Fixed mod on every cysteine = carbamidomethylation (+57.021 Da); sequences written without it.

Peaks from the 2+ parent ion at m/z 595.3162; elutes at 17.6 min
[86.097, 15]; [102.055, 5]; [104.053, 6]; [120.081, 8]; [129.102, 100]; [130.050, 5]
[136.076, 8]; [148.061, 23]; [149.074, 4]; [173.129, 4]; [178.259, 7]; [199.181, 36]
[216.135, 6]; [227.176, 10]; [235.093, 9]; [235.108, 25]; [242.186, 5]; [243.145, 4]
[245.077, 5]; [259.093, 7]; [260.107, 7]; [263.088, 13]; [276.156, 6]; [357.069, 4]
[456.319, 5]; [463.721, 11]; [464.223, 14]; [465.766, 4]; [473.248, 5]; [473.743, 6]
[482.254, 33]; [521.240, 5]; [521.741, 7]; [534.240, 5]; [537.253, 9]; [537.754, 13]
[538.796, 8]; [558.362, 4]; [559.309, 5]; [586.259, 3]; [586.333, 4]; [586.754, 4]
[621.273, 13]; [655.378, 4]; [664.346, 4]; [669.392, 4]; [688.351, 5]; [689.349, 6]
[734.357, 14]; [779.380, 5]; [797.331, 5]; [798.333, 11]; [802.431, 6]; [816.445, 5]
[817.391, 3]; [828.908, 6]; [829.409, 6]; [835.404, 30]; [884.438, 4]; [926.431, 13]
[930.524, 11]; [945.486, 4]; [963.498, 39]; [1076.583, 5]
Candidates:
1. MQKLDAQVKE: probable, 90%
Modifications: none; Cleavages seen: 5 of 9; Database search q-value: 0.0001; Protein: Dolichyl-diphosphooligosaccharide--protein glycosyltransferase subunit 1 (RPN1, P04843); Order not shown by the fragments: M1-Q2, D5-V8
Identified fragments:
148.06	y1
86.10	immonium L/I
930.52	y8
260.11	b2
276.16	y2
802.43	y7
689.35	y6
104.05	immonium M
102.06	immonium E
130.05	y1-H2O
465.77	y8++

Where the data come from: The specimen is from Homo sapiens. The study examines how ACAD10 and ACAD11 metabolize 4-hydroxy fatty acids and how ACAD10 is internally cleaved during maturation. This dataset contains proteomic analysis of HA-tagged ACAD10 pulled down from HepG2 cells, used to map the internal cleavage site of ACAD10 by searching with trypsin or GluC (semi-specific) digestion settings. The sample: material: cell lysate affinity pull-down; extract: anti-HA pull-down. Peptides were produced with Glu-C as the protease. Peptides were fragmented with HCD and the spectra were recorded on Orbitrap Fusion Lumos.